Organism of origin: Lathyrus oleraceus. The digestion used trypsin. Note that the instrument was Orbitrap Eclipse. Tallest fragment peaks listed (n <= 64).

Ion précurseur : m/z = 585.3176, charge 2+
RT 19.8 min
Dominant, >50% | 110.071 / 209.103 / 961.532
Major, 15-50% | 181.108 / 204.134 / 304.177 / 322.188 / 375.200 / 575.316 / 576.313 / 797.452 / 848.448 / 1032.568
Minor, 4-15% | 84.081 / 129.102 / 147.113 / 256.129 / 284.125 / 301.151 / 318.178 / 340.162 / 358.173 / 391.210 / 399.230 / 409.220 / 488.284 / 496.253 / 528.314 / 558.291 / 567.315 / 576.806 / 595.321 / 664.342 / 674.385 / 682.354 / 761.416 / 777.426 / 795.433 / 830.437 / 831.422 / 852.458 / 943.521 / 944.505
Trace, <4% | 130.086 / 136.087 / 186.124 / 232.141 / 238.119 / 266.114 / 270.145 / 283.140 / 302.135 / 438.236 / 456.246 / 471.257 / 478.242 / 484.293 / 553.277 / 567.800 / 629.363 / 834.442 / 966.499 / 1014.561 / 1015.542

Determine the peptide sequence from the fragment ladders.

At charge 2+, a precursor m/z of 585.3176 gives a neutral mass of 1168.621 Da.

The y ions, taken from the C-terminus, build up from water plus a proton (19.018):
y1 147.113: +128.095 = K
y2 204.134: +57.021 = G
y3 318.178: +114.044 = N
y4 375.200: +57.022 = G
y5 488.284: +113.084 = L/I
y6 575.316: +87.032 = S
y7 674.385: +99.069 = V
y8 761.416: +87.031 = S
y9 848.448: +87.032 = S
y10 961.532: +113.084 = L/I
y11 1032.568: +71.036 = A
Delta mass, final y ion to intact peptide (MH+): 137.06 = H

b ions: N-terminus first, starting mass one proton (1.007):
b2 209.103: +208.096 = perhaps A + H (order unknown)
b3 322.188: +113.085 = L/I
b4 409.220: +87.032 = S
b5 496.253: +87.033 = S
b6 595.321: +99.068 = V
b7 682.354: +87.033 = S
b8 795.433: +113.079 = L/I
b9 852.458: +57.025 = G
b10 966.499: +114.041 = N
Taking water and the last b ion from MH+ leaves 185.12 = perhaps G + K (order unknown)

The matched peptide is HALSSVSIGNGK, calculated mass 1168.620 Da. Caveat: nothing in these steps tells L from I.

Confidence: very strong
Identified fragments:
mz,ion
84.081,immonium K-NH3
110.071,immonium H
129.102,y1-H2O
130.086,y1-NH3
147.113,y1
181.108,a2
186.124,y2-H2O
204.134,y2
209.103,b2
301.151,y3-NH3
304.177,b3-H2O
318.178,y3
322.188,b3
358.173,y4-NH3
375.200,y4
391.210,b4-H2O
409.220,b4
471.257,y5-NH3
478.242,b5-H2O
488.284,y5
496.253,b5
558.291,y6-NH3
575.316,y6
576.313,parent-H2O++
576.806,parent-NH3++
595.321,b6
664.342,b7-H2O
674.385,y7
682.354,b7
761.416,y8
777.426,b8-H2O
795.433,b8
830.437,y9-H2O
831.422,y9-NH3
834.442,b9-H2O
848.448,y9
852.458,b9
943.521,y10-H2O
944.505,y10-NH3
961.532,y10
966.499,b10
1014.561,y11-H2O
1015.542,y11-NH3
1032.568,y11